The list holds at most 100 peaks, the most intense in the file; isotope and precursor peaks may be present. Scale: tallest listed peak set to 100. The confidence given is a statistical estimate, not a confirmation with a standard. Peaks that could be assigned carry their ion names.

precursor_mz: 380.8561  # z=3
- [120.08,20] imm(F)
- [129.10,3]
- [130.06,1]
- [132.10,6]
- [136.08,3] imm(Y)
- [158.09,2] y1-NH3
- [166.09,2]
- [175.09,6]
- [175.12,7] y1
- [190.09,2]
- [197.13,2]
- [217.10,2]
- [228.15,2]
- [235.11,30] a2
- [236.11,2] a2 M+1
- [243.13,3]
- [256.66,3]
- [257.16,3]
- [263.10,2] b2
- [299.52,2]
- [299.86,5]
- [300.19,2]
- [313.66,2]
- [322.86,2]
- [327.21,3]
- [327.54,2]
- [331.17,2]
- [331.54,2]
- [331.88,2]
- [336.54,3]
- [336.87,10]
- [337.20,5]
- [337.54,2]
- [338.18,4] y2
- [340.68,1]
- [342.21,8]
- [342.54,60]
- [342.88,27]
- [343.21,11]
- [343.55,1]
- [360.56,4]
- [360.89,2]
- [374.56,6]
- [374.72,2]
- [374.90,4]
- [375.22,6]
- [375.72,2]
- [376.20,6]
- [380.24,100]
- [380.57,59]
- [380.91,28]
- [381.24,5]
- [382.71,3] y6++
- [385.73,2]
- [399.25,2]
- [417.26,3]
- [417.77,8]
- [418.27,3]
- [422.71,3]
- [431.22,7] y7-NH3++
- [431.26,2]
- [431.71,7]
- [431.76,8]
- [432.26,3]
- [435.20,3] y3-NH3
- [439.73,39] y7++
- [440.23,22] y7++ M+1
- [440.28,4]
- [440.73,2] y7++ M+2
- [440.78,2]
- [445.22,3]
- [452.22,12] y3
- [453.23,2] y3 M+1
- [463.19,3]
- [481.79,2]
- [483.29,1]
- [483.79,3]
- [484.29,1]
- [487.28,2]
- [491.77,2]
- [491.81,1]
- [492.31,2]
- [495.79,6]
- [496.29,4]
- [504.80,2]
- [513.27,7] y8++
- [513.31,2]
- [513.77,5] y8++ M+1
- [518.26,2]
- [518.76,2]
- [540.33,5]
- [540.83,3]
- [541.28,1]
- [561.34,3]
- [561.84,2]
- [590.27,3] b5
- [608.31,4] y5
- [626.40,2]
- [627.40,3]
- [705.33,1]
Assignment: DFNRGVNYR
Match confidence: high
Other possibilities: n/a
Mods: none; Calculated monoisotopic mass: 1139.5472 Da; Error: -0.6 ppm; Explained intensity: 25%; Source protein: Deoxyhypusine synthase (DHPS, P49366); Location: 35-43; Residues the ladder does not order: none

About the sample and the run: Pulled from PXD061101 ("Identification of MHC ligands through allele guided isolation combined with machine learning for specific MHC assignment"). The material is from Homo sapiens. Sample details: strain: LP-1; material: cell line MHC class I immunopeptides; extract: sequential acetonitrile elution (mix). No protease was added before measurement. Setup: Q Exactive, HCD.